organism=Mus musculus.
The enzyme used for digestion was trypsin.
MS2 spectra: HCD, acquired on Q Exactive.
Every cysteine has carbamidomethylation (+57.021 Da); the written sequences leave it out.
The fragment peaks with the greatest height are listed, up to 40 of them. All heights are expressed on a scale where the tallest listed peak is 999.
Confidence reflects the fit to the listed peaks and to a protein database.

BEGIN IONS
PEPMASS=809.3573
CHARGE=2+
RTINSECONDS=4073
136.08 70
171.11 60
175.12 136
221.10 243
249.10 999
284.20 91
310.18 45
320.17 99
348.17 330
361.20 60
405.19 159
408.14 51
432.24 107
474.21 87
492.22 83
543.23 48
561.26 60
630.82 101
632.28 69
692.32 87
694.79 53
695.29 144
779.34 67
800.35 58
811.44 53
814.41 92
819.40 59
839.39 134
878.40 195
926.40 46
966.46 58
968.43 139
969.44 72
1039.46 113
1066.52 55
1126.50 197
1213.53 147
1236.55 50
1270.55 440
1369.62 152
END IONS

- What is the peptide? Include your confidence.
  [-17.0265]-QHVGSSAEFMEAWR
Posterior probability: 0.99

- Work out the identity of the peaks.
  y1 +R: 175.12
y2 +W: 361.20
y3 +A: 432.24
y5 +ME: 692.32
y6 +F: 839.39
y7 +E: 968.43
y8 +A: 1039.46
y9 +S: 1126.50
y10 +S: 1213.53
y11 +G: 1270.55
y12 +V: 1369.62
b2 +[-17.0265]-QH: 249.10
b3 +V: 348.17
b4 +G: 405.19
b5 +S: 492.22
b8 +SAE: 779.34
b9 +F: 926.40
b5-H2O: 474.21
b7-H2O: 632.28
a2: 221.10
a3: 320.17
prec-H2O^2: 800.35

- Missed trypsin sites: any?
  Zero.